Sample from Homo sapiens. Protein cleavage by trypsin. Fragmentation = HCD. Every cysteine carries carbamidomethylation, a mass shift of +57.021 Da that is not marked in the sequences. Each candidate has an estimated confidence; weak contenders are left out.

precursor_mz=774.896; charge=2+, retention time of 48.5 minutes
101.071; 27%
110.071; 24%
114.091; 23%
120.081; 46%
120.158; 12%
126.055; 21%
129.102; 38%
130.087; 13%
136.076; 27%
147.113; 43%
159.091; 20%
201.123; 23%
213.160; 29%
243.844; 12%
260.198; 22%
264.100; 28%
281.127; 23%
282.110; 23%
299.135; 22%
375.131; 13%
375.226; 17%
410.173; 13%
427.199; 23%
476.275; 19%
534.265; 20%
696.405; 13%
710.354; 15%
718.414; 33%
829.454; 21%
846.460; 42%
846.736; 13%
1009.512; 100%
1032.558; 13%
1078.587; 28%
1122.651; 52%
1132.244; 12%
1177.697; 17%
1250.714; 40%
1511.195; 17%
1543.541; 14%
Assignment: [Acetyl]-QQQIYQELTDLK
Probability: 0.99
Molecular formula: C68H109N17O24
Calculated mass: 1547.7831 Da
Explained intensity: 45%
Source protein: C-type lectin domain family 4 member M (CLEC4M, Q9H2X3)
Protein positions: 247-258
Observed mass: 1547.777 Da
Order taken from the database: Q1-Q2, Q6-L8
Labelled peaks:
| m/z | ion |
|---|---|
| 147.113 | y1 |
| 260.198 | y2 |
| 375.226 | y3 |
| 476.275 | y4 |
| 846.460 | y7 |
| 1009.512 | y8 |
| 299.135 | b2 |
| 427.199 | b3 |
| 129.102 | y1-18 |
| 130.087 | y1-17 |
| 281.127 | b2-18 |
| 282.110 | b2-17 |
| 410.173 | b3-17 |
| 101.071 | imm. Q |
| 136.076 | imm. Y |